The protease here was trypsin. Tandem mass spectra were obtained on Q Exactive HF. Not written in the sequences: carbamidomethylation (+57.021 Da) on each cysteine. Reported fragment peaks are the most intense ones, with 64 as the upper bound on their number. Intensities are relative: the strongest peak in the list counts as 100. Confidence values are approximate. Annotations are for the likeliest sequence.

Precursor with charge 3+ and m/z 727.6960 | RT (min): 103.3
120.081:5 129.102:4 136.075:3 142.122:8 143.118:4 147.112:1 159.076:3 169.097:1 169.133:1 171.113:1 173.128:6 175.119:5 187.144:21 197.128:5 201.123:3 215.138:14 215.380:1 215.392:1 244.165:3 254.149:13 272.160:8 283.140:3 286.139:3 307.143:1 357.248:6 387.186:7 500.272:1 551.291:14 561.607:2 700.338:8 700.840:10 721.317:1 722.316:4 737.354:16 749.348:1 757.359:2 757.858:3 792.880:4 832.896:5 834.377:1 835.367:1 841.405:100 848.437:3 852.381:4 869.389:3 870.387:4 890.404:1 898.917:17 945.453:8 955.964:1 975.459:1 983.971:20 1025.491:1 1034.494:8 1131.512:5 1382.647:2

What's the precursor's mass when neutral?
M = (m/z − 1.00728) × 3 = 2180.066 Da.

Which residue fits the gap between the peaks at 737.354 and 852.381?
The observed gap, 115.027, agrees with the residue mass of asparagine (N) with deamidation, 115.027.

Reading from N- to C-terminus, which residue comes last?
Residue: arginine (R).

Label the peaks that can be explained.
175.119  y1 +R
551.291  y4 +VNY
737.354  y6 +AD
852.381  y7 +N[Deamidated]
700.338  y11^2
757.359  y12^2 +N
792.880  y13^2 +A
841.405  y14^2 +P
898.917  y15^2 +D
983.971  y17^2 +GL
1034.494  y18^2 +T
215.138  b2 +IT
272.160  b3 +G
500.272  b5 +LD
834.377  y7-H2O
1382.647  y11-NH3
832.896  y14-NH3^2
890.404  y15-NH3^2
975.459  y17-NH3^2
1025.491  y18-H2O^2
197.128  b2-H2O
254.149  b3-H2O
187.144  a2
244.165  a3
143.118  GL-CO internal
159.076  TG internal
169.097  PA internal
171.113  GL internal
283.140  PAN internal
286.139  GLD internal
387.186  TGLD internal
120.081  immonium F
136.075  immonium Y
700.840  y11^2 M+1
757.858  y12^2 M+1

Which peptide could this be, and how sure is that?
ITGLDPANPFFRN[Deamidated]ADVNYR
Estimated confidence: very high

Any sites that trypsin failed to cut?
1 (after R12).

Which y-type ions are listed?
y1, y4, y6, y7, y11, y12, y13, y14, y15, y17 and y18.

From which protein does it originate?
Inactive pancreatic lipase-related protein 1 (Pnliprp1, A0A2B4SNE4), residues 233 to 251.

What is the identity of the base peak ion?
m/z 841.405 corresponds to y14^2, i.e. the last 14 residues (PANPFFRNADVNYR), charge 2+.